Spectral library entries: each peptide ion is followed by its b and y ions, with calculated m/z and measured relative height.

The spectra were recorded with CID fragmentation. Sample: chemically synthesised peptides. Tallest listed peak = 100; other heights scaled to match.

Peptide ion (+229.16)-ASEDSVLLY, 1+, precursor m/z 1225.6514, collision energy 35
[388.239, 1] "b2",
[517.282, 5] "b3",
[632.309, 46] "b4",
[719.341, 28] "b5",
[818.409, 59] "b6",
[931.493, 100] "b7",
[1044.578, 95] "b8"

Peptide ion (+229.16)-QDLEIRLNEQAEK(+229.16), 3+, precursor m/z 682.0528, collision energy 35
[358.229, 4] "b1",
[376.276, 10] "y1",
[473.256, 27] "b2",
[474.253, 4] "y6++",
[492.787, 6] "b6++",
[505.318, 6] "y2",
[549.329, 2] "b7++",
[576.355, 7] "y3",
[586.340, 5] "b3",
[606.351, 3] "b8++",
[608.846, 2] "y8++",
[665.388, 100] "y9++",
[670.872, 13] "b9++",
[704.414, 10] "y4",
[715.382, 40] "b4",
[729.909, 4] "y10++",
[734.901, 6] "b10++",
[770.420, 3] "b11++",
[786.451, 55] "y11++",
[828.466, 3] "b5",
[833.457, 3] "y5",
[834.941, 14] "b12++",
[843.965, 12] "y12++",
[947.500, 2] "y6",
[1060.584, 3] "y7"

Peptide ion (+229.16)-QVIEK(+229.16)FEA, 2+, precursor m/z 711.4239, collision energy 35
[358.229, 26] "b1",
[457.297, 20] "b2",
[528.845, 31] "b5++",
[570.381, 14] "b3",
[602.379, 36] "b6++",
[666.900, 100] "b7++",
[699.424, 15] "b4",
[723.424, 16] "y4",
[852.466, 18] "y5",
[965.551, 26] "y6",
[1064.619, 26] "y7"

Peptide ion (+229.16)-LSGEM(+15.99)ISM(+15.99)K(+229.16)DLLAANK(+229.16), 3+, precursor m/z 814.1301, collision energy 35
[561.356, 50] "y3",
[632.393, 50] "y4",
[782.960, 50] "y10++",
[858.561, 100] "y6",
[1110.537, 100] "b8"

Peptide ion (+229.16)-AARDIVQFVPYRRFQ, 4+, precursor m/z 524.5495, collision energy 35
[264.676, 4] "b3++",
[301.207, 1] "b1",
[322.190, 11] "b4++",
[322.515, 2] "y7+++",
[372.244, 2] "b2",
[378.732, 2] "b5++",
[414.224, 1] "y9+++",
[428.266, 6] "b6++",
[433.735, 2] "y6++",
[450.246, 3] "y3",
[483.269, 1] "y7++",
[484.942, 20] "y11+++",
[492.295, 100] "b7++",
[549.317, 1] "b12+++",
[556.804, 8] "y8++",
[565.830, 35] "b8++",
[598.997, 2] "y14+++",
[601.351, 7] "b13+++",
[615.364, 8] "b9++",
[620.833, 15] "y9++",
[650.374, 2] "b14+++",
[670.367, 10] "y10++",
[726.909, 14] "y11++",
[784.423, 4] "y12++"

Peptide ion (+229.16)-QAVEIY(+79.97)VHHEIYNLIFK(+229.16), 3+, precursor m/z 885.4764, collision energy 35
[318.718, 2] "y3++",
[358.229, 12] "b1",
[375.260, 5] "y4++",
[376.276, 58] "y1",
[429.266, 9] "b2",
[432.281, 2] "y5++",
[513.813, 2] "y6++",
[523.344, 47] "y2",
[528.334, 15] "b3",
[570.355, 8] "y7++",
[625.313, 20] "b8++",
[634.876, 8] "y8++",
[636.428, 47] "y3",
[657.377, 29] "b4",
[693.842, 21] "b9++",
[703.406, 24] "y9++",
[749.512, 31] "y4",
[758.363, 100] "b10++",
[770.461, 34] "b5",
[771.935, 40] "y10++",
[814.905, 50] "b11++",
[821.469, 58] "y11++",
[863.555, 96] "y5",
[896.437, 14] "b12++",
[942.984, 9] "y12++",
[953.459, 62] "b13++",
[999.526, 16] "y13++",
[1010.001, 54] "b14++",
[1013.491, 19] "b6",
[1026.619, 70] "y6",
[1064.047, 7] "y14++",
[1066.543, 52] "b15++",
[1112.559, 26] "b7",
[1113.582, 12] "y15++",
[1139.703, 51] "y7",
[1149.100, 18] "y16++",
[1249.618, 36] "b8",
[1268.745, 27] "y8",
[1386.677, 1] "b9",
[1405.804, 9] "y9",
[1515.719, 2] "b10",
[1542.863, 4] "y10"

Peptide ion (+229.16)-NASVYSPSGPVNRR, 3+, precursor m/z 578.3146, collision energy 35
[175.119, 8] "y1",
[223.135, 2] "y3++",
[272.669, 2] "y4++",
[321.196, 8] "y5++",
[331.220, 2] "y2",
[344.213, 14] "b1",
[349.706, 19] "y6++",
[393.222, 4] "y7++",
[415.250, 12] "b2",
[441.749, 72] "y8++",
[445.263, 3] "y3",
[485.265, 31] "y9++",
[502.282, 37] "b3",
[544.331, 2] "y4",
[566.797, 31] "y10++",
[601.351, 100] "b4",
[616.331, 7] "y11++",
[641.384, 8] "y5",
[659.847, 27] "y12++",
[698.406, 7] "y6",
[764.414, 66] "b5",
[779.912, 47] "b13++",
[785.438, 7] "y7",
[851.446, 69] "b6",
[882.490, 13] "y8",
[969.522, 3] "y9",
[1035.531, 5] "b8",
[1092.552, 4] "b9",
[1402.716, 2] "b12"

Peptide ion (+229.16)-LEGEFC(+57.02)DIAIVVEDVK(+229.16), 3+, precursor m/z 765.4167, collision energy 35
[343.254, 2] "b1",
[376.276, 100] "y1",
[459.279, 2] "y6++",
[472.297, 4] "b2",
[475.344, 37] "y2",
[515.821, 6] "y7++",
[529.318, 1] "b3",
[551.339, 1] "y8++",
[590.371, 51] "y3",
[607.882, 4] "y9++",
[658.361, 5] "b4",
[665.395, 4] "y10++",
[719.414, 54] "y4",
[805.429, 2] "b5",
[818.482, 31] "y5",
[818.945, 12] "y12++",
[883.466, 1] "y13++",
[911.977, 4] "y14++",
[917.551, 12] "y6",
[1030.635, 4] "y7",
[1080.487, 2] "b7",
[1101.672, 2] "y8",
[1193.571, 8] "b8",
[1214.756, 2] "y9",
[1264.608, 8] "b9",
[1377.692, 24] "b10",
[1476.761, 10] "b11"

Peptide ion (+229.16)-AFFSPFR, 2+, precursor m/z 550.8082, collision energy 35
[175.119, 21] "y1",
[301.207, 27] "b1",
[322.187, 2] "y2",
[400.708, 2] "y6++",
[419.240, 13] "y3",
[448.276, 34] "b2",
[506.272, 25] "y4",
[595.344, 39] "b3",
[653.341, 40] "y5",
[682.376, 100] "b4",
[779.429, 2] "b5",
[800.409, 40] "y6",
[926.497, 50] "b6"

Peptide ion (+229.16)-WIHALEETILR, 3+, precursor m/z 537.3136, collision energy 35
[175.119, 2] "y1",
[288.203, 5] "y2",
[333.700, 98] "b3++",
[369.218, 100] "b4++",
[401.287, 6] "y3",
[416.250, 4] "b1",
[425.760, 32] "b5++",
[437.256, 2] "y7++",
[472.774, 3] "y8++",
[490.282, 47] "b6++",
[502.335, 18] "y4",
[529.334, 25] "b2",
[554.803, 12] "b7++",
[597.846, 3] "y10++",
[605.327, 8] "b8++",
[631.377, 32] "y5",
[661.869, 2] "b9++",
[666.393, 18] "b3",
[718.411, 3] "b10++",
[737.430, 6] "b4",
[760.420, 48] "y6",
[850.514, 1] "b5",
[873.504, 32] "y7",
[944.541, 21] "y8"

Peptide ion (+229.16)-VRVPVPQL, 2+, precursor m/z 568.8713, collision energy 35
[260.160, 3] "y2",
[329.239, 3] "b1",
[341.234, 8] "b4++",
[357.213, 61] "y3",
[390.768, 24] "b5++",
[439.295, 38] "b6++",
[456.282, 1] "y4",
[485.340, 10] "b2",
[503.324, 73] "b7++",
[553.334, 3] "y5",
[584.408, 7] "b3",
[652.403, 2] "y6",
[681.461, 3] "b4",
[780.529, 100] "b5",
[808.504, 6] "y7",
[1005.641, 3] "b7"

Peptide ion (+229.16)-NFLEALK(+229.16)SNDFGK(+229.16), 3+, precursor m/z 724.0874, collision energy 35
[344.213, 6] "b1",
[376.276, 9] "y1",
[433.297, 9] "y2",
[491.282, 9] "b2",
[580.366, 56] "y3",
[604.366, 8] "b3",
[627.366, 9] "y7++",
[637.897, 23] "b7++",
[681.413, 8] "b8++",
[683.908, 7] "y8++",
[695.393, 18] "y4",
[719.427, 6] "y9++",
[733.408, 12] "b4",
[738.435, 11] "b9++",
[783.948, 7] "y10++",
[795.948, 100] "b10++",
[804.445, 9] "b5",
[809.435, 6] "y5",
[840.490, 14] "y11++",
[869.482, 8] "b11++",
[896.468, 17] "y6",
[897.993, 8] "b12++",
[914.024, 18] "y12++",
[917.529, 7] "b6",
[1253.725, 2] "y7",
[1274.787, 2] "b7",
[1366.809, 1] "y8"